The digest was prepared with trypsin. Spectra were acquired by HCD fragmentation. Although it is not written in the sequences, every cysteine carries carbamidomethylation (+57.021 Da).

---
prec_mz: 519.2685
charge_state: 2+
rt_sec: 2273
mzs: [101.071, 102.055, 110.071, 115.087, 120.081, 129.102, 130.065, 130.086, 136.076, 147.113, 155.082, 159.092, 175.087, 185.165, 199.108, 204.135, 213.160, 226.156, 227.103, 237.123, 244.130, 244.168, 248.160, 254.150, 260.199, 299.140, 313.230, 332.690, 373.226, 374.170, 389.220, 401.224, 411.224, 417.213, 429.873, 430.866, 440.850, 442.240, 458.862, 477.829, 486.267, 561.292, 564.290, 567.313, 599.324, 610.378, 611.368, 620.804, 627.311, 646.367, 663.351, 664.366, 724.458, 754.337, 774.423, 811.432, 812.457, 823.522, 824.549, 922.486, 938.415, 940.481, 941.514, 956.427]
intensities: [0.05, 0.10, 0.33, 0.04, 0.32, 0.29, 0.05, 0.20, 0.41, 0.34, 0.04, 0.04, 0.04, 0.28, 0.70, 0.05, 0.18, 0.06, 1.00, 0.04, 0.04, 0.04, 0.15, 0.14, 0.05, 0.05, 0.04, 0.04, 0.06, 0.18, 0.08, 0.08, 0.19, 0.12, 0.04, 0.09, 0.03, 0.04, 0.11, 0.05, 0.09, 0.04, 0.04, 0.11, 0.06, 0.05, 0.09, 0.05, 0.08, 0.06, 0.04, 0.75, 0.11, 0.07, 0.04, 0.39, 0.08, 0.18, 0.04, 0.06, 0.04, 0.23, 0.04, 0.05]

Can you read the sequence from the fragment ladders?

The precursor at m/z 519.2685 with charge 2+ has a neutral mass of 1036.522 Da.

Start at 19.018 (water plus a proton) and follow the y series from the C-terminus:
y1 147.113: +128.095 = K
y2 248.160: +101.047 = T
y3 411.224: +163.064 = Y
y ion 567.313: +156.089 = maybe R, or G + V; order not shown
y ion 664.366: +97.053 = P
y ion 811.432: +147.066 = F
y ion 940.481: +129.049 = E
Delta (MH+ - last y): 97.05 = P

b series (read from the N-terminus; start 1.007, a proton):
b2 227.103: +226.096 = maybe E + P; order not shown
b3 374.170: +147.067 = F
b ion 627.311: +253.141 = maybe P + R; order not shown
Final b -> MH+ less water: 392.21 = a gap, not read here

What the steps support is PEFP{156.089}YTK; they leave the rest open.

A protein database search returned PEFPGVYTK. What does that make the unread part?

- GV: calculated 156.090, observed 156.089
Total: 1036.523 Da calculated, 1036.522 Da from the precursor.

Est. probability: 99%
Peak assignments: 102.055 = imm E; 120.081 = imm F; 129.102 = y1-H2O; 130.086 = y1-NH3; 136.076 = imm Y; 147.113 = y1; 155.082 = internal PG; 199.108 = a2; 227.103 = b2; 248.160 = y2; 254.150 = internal PGV; 332.690 = y6^2; 374.170 = b3; 411.224 = y3; 417.213 = internal PGVY; 567.313 = y5; 627.311 = b6; 664.366 = y6; 811.432 = y7; 940.481 = y8